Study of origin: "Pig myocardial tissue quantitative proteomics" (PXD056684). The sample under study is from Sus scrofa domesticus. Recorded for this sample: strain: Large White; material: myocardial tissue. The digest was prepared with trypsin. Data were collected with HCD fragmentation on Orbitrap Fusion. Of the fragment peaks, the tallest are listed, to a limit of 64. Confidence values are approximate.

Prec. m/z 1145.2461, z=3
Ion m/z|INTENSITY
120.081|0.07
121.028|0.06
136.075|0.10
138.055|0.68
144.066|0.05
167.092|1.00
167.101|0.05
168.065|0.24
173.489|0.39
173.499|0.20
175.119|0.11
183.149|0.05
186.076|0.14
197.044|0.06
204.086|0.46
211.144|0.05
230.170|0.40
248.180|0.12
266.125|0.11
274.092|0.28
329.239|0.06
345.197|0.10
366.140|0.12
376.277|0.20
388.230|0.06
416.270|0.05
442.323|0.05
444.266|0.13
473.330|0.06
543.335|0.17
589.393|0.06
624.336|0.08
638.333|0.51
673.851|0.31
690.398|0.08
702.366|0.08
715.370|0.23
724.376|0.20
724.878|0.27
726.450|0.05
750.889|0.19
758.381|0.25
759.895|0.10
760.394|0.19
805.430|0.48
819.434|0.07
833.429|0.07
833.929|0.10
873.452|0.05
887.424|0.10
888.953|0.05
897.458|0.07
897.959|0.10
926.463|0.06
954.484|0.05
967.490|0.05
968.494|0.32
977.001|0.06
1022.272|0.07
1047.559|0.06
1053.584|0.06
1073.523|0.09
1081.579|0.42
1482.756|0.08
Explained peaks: [(120.081, "imm. F"), (136.075, "imm. Y"), (175.119, "y1"), (183.149, "PL-CO internal"), (211.144, "PL internal"), (230.170, "whole tag"), (266.125, "H[Carbamidomethyl]A internal"), (345.197, "b1"), (388.230, "y3"), (416.270, "a2"), (444.266, "b2"), (543.335, "b3"), (638.333, "b8^2"), (673.851, "b9^2"), (690.398, "b4"), (715.370, "b10-H2O^2"), (724.376, "b10^2"), (724.878, "b10^2 isotope"), (750.889, "b11-H2O^2"), (758.381, "y7"), (759.895, "b11^2"), (760.394, "b11^2 isotope"), (805.430, "b5"), (833.429, "b12^2"), (833.929, "b12^2 isotope"), (887.424, "y8"), (888.953, "b13-NH3^2"), (897.458, "b13^2"), (897.959, "b13^2 isotope"), (967.490, "b15-H2O^2"), (968.494, "b6"), (1053.584, "a7"), (1073.523, "y10"), (1081.579, "b7"), (1482.756, "y14")]
First choice: [TMT6plex]-DVVFDYLH[Carbamidomethyl]ATAFQGTPLAQSVEGPSENVR (prob. 0.75)
Observed mass: 3432.716 Da